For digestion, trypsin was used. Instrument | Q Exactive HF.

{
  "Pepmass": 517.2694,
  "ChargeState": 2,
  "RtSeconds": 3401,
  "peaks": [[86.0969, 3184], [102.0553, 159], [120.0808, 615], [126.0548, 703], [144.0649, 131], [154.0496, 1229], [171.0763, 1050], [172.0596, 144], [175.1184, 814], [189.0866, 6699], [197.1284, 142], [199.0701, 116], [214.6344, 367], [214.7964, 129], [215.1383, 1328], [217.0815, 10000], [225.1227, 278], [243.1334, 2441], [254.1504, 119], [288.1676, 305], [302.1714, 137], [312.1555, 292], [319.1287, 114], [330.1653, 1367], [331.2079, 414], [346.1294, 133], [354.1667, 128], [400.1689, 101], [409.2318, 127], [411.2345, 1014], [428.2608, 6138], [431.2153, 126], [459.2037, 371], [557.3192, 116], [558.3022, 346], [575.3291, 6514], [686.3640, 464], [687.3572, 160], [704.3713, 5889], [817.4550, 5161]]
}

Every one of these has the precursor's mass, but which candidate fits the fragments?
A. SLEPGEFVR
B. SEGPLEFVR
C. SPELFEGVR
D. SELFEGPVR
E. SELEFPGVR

Candidate E: SELEFPGVR.

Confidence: confident
Annotation:
- imm L/I, 86.10
- imm E, 102.06
- imm F, 120.08
- y1, 175.12
- a2, 189.09
- b2-H2O, 199.07
- y4++, 214.63
- internal EL-CO, 215.14
- b2, 217.08
- internal EL-H2O, 225.12
- internal EL, 243.13
- internal PGV, 254.15
- y5++, 288.17
- a3, 302.17
- b3-H2O, 312.16
- b3, 330.17
- y3, 331.21
- y7++, 409.23
- y4-NH3, 411.23
- y4, 428.26
- a4, 431.22
- b4, 459.20
- y5-NH3, 558.30
- y5, 575.33
- y6-H2O, 686.36
- y6, 704.37
- y7, 817.46